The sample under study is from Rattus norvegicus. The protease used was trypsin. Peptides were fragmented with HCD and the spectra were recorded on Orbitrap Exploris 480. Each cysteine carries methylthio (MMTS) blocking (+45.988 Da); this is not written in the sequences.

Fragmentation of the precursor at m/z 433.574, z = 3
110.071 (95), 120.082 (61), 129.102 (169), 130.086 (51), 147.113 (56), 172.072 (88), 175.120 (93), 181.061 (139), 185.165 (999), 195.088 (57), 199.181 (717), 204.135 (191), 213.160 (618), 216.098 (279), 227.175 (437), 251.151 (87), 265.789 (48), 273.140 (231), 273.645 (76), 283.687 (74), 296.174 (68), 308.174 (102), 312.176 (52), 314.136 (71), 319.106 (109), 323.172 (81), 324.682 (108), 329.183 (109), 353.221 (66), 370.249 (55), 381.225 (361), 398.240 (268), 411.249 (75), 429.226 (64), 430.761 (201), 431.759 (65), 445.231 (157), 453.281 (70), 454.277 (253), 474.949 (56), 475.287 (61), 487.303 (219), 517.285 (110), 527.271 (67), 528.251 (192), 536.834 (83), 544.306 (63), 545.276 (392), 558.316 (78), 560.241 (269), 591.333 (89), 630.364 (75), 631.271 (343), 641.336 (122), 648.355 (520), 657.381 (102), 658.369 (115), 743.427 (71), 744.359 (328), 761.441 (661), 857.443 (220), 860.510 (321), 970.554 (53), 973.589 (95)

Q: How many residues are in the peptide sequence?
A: Its length is 11 residues.

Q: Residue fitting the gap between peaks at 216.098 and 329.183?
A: The distance between the peaks is 113.085, which fits the residue mass of leucine or isoleucine (L/I), 113.084.

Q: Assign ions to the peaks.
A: 175.120 y1 | 312.176 y2 | 411.249 y3 | 560.241 y4 | 631.271 y5 | 744.359 y6 | 857.443 y7 | 429.226 y7^2+ | 216.098 b2 | 329.183 b3 | 110.071 Imm-H

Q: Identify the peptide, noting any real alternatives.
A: SQLLLLACVHR
Match probability: 99%